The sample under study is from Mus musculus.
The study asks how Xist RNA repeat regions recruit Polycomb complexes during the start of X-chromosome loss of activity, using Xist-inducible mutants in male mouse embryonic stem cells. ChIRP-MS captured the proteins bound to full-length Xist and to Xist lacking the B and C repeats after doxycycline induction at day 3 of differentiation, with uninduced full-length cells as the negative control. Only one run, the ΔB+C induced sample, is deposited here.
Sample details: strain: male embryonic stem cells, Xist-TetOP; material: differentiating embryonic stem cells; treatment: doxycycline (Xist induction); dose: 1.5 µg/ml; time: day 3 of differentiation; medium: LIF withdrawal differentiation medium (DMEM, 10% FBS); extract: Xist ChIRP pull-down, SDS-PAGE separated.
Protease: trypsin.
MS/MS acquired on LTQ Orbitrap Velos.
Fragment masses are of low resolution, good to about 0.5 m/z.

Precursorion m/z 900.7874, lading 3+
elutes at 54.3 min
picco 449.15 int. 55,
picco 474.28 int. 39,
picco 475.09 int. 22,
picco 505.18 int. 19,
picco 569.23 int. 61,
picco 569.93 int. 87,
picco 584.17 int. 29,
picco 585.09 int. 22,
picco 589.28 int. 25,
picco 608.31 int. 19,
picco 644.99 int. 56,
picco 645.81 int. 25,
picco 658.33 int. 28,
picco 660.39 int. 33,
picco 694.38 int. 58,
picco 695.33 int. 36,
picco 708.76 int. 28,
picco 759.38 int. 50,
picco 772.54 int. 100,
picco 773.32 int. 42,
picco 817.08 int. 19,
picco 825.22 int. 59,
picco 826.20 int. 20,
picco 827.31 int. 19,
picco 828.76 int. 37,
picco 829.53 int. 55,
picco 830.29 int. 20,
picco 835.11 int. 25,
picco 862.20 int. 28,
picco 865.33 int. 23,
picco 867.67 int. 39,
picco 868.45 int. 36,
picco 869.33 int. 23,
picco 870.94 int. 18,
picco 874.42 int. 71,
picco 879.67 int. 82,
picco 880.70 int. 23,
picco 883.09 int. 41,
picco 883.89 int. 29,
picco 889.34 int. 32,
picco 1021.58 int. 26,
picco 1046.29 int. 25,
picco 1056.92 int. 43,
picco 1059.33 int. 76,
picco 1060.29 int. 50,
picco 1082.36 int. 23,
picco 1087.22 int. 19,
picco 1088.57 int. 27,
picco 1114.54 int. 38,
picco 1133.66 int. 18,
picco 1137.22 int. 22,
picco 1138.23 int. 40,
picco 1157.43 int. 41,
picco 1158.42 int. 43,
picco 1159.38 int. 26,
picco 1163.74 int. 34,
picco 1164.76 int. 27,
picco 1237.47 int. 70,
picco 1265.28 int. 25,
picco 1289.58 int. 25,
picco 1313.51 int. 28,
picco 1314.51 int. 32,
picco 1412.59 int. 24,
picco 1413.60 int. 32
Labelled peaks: y4 at 474.28; y5 +D at 589.28; y6 +A at 660.39; y7 +V at 759.38; y9^2 +LH at 505.18; y12^2 +C[Trioxidation]GA at 644.99; y13^2 +V at 694.38; y15^2 +GV at 772.54; y16^2 +L at 828.76; y20^2 at 1059.33; y21^2 +R at 1137.22; y23^2 +AE at 1237.47; y23^3 at 825.22; b5 at 584.17; b10 at 1157.43; b12 +GV at 1313.51; b13 +V at 1412.59; b20^2 at 1056.92; b22^2 +DV at 1163.74; b8^2 or y8^2 at 449.15
Leading candidate: VQAERPDTM[Oxidation]LGVVC[Trioxidation]GALHVADVSLR 85%
PTMs: oxidation on M9 and trioxidation on C14
Molecular formula: C112H190N34O39S2
Intensity explained: 38%
Bonds covered: 13 of 24
From protein: Acetyl-CoA carboxylase 1 (Acaca, Q5SWU9)
Residues: 620-644
Measured neutral mass: 2699.340 Da
Order not fixed by the main ion series: V1-Q2, A3-E4, P6-M9, G11-V12, C14-A16, L17-H18, S23-R25